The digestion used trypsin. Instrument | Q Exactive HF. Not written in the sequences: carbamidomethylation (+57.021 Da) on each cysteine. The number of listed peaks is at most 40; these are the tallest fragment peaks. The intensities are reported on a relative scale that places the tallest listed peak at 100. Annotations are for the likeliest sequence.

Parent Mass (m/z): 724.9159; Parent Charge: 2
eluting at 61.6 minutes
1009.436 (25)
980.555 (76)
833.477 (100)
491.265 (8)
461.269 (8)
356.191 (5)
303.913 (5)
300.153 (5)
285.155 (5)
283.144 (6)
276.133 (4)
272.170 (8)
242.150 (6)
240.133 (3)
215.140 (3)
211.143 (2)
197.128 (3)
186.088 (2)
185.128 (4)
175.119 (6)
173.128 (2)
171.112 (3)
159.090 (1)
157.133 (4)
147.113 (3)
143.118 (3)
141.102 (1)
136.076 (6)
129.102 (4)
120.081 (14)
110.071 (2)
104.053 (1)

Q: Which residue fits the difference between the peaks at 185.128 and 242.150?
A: Spacing 57.022 -> glycine (G), residue mass 57.021.

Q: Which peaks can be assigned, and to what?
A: {"y1 +R": 175.119, "y7": 833.477, "y8 +F": 980.555, "b2 +AL": 185.128, "b3 +G": 242.150, "b4 +N": 356.191, "a2": 157.133, "int(LG-28)": 143.118, "int(LG)": 171.112, "int(TL-18)": 197.128, "int(TL)": 215.140, "int(LGN)": 285.155, "immonium F": 120.081}

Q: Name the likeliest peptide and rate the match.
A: ALGNLFPTLFLSR
Probability correct: 98%